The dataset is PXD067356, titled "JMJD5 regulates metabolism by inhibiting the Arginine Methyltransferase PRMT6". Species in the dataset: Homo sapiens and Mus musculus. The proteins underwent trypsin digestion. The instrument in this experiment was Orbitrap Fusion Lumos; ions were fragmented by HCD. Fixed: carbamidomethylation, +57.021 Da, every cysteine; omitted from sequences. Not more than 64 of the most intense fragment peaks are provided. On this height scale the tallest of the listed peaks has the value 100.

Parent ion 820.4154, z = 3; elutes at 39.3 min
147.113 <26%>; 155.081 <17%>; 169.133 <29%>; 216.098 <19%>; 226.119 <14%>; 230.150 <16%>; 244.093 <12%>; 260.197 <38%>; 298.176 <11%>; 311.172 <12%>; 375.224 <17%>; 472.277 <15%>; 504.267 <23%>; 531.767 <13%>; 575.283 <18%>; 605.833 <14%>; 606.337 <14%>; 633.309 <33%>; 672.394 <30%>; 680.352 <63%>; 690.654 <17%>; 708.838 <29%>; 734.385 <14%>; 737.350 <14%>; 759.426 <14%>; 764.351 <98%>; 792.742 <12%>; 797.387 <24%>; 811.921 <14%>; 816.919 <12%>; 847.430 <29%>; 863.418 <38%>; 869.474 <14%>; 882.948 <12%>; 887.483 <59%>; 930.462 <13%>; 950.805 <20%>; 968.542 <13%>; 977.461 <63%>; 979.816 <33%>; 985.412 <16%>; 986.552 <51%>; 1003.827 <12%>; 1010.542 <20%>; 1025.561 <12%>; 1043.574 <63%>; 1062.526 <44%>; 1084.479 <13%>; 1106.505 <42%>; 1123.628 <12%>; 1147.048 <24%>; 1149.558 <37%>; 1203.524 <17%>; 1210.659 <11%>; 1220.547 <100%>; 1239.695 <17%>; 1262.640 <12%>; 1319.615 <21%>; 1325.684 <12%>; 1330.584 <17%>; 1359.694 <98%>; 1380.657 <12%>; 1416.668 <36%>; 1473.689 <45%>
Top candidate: TKLESLSQVGPVNENVMEEDLK
Est. probability: 0.99
Modified residues: none
Formula: C104H175N27O39S
Theoretical neutral mass: 2458.2261 Da
Explained intensity: 58%
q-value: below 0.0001
Protein match: Zinc finger protein 638 (ZNF638, Q14966)
Position in protein: 1819-1840
Organism: Homo sapiens
Measured neutral mass: 2458.224 Da
Residues the ladder does not order: T1-K2, L3-E4, S5-L6
Matched peaks: [(147.11, "y1 +K"), (260.20, "y2 +L"), (375.22, "y3 +D"), (504.27, "y4 +E"), (633.31, "y5 +E"), (764.35, "y6 +M"), (863.42, "y7 +V"), (977.46, "y8 +N"), (1106.51, "y9 +E"), (1220.55, "y10 +N"), (1319.62, "y11 +V"), (1416.67, "y12 +P"), (708.84, "y12(2+)"), (1473.69, "y13 +G"), (737.35, "y13(2+)"), (230.15, "b2 +TK"), (472.28, "b4 +LE"), (672.39, "b6 +SL"), (759.43, "b7 +S"), (887.48, "b8 +Q"), (986.55, "b9 +V"), (1043.57, "b10 +G"), (1239.70, "b12 +PV"), (1203.52, "y10-NH3"), (869.47, "b8-H2O"), (968.54, "b9-H2O"), (1025.56, "b10-H2O"), (155.08, "internal GP"), (216.10, "internal SQ"), (244.09, "internal NE"), (311.17, "internal PVN")]
Likely interfering peptide: APSEEDSLSSVPISPYKDEPWK (3+), giving y8 1062.53, y9 1149.56, y10 1262.64, y11 1359.69